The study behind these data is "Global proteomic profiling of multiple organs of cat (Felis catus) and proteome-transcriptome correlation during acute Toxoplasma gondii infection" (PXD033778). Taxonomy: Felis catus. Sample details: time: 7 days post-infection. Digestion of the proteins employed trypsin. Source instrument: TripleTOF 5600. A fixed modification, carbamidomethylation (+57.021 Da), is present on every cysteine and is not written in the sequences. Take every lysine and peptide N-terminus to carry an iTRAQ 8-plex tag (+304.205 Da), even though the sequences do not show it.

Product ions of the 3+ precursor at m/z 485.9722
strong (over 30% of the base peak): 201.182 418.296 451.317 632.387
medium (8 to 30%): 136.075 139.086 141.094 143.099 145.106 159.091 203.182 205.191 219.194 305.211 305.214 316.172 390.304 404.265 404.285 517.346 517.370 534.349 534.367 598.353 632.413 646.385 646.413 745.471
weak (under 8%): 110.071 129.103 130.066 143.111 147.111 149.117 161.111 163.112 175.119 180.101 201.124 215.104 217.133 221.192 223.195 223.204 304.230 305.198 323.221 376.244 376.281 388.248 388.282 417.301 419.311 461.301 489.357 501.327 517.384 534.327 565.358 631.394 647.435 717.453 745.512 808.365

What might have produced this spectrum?
IVDLIM[Oxidation]K
Assignment confidence: almost certain, 99%
Lower-ranked matches: none

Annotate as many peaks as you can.
tag ion = 305.211; a1 = 390.304; b1 = 418.296; y1 = 451.317; b2 = 517.370; y2 = 598.353; b3 = 632.387; y3-CH4SO = 647.435; b4 = 745.471

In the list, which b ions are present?
b1, b2, b3 and b4.